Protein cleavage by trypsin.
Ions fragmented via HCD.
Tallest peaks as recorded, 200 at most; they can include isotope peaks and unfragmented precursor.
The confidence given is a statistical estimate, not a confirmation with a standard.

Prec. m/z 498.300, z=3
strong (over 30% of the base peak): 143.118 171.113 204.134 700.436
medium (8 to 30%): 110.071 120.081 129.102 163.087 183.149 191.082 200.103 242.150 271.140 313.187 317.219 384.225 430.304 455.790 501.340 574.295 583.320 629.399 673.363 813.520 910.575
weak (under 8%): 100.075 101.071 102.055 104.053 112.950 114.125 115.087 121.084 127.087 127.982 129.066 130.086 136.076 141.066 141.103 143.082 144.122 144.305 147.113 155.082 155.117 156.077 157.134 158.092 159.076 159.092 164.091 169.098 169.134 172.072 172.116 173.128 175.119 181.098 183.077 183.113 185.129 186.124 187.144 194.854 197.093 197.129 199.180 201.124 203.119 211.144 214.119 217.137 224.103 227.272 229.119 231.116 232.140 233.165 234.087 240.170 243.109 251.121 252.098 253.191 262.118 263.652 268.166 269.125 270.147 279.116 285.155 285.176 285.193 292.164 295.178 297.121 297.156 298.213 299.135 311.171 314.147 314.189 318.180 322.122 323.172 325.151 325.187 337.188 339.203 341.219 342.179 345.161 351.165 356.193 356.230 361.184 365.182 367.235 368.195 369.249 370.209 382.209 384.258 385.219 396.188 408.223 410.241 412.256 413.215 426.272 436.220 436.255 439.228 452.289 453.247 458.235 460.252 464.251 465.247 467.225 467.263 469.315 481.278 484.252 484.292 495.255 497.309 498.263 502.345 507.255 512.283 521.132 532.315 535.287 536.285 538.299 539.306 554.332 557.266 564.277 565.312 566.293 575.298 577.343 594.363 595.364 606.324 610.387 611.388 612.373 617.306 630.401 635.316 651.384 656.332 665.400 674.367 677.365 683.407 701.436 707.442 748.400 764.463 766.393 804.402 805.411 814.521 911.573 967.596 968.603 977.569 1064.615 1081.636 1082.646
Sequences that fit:
#1 AVAAVNGPIAQALIGK (tentative)
#2 AVAAVNGPIAQAILGK (tentative)
The I/L forms fit the peaks equally well.
Precursor neutral mass: 1491.878 Da
Peak assignments, assuming the first: y1+ 147.113 | y2+ 204.134 | y3+ 317.219 | y4+ 430.304 | y5+ 501.340 | y6+ 629.399 | y7+ 700.436 | y8+ 813.520 | y9+ 910.575 | y9++ 455.790 | y10+ 967.596 | y11+ 1081.636 | b2+ 171.113 | b3+ 242.150 | b4+ 313.187 | b5+ 412.256 | b7+ 583.320 | y1-H2O+ 129.102 | y1-NH3+ 130.086 | y2-H2O+ 186.124 | y6-NH3+ 612.373 | y7-NH3+ 683.407 | y11-NH3+ 1064.615 | b4-H2O+ 295.178 | b7-H2O+ 565.312 | b7-NH3+ 566.293 | a2+ 143.118 | a4+ 285.193 | a5+ 384.258 | int AA-CO 115.087 | int GP-CO 127.087 | int AA 143.082 | int GP 155.082 | int IA-CO 157.134 | int NG 172.072 | int PI-CO 183.149 | int IA 185.129 | int AQ 200.103 | int PI 211.144 | int VN 214.119 | int GPI 268.166 | int NGP 269.125 | int VNG 271.140 | int AVN 285.155 | int ALI 298.213 | int GPIA 339.203 | int VAAV 341.219 | int AVNG 342.179 | int AAVN 356.193 | int VNGP 368.195 | int NGPI 382.209 | int IAQA 384.225 | int PIAQ 410.241 | int QALI 426.272 | int PIAQA 481.278 | int PIAQAL 594.363 | Imm-Q 101.071 | a2+ isotope 144.122 | b2+ isotope 172.116 | b4+ isotope 314.189 | y5+ isotope 502.345 | int PIAQAL isotope 595.364 | y6+ isotope 630.401 | y7+ isotope 701.436 | y8+ isotope 814.521 | y9+ isotope 911.573 | y10+ isotope 968.603 | y11+ isotope 1082.646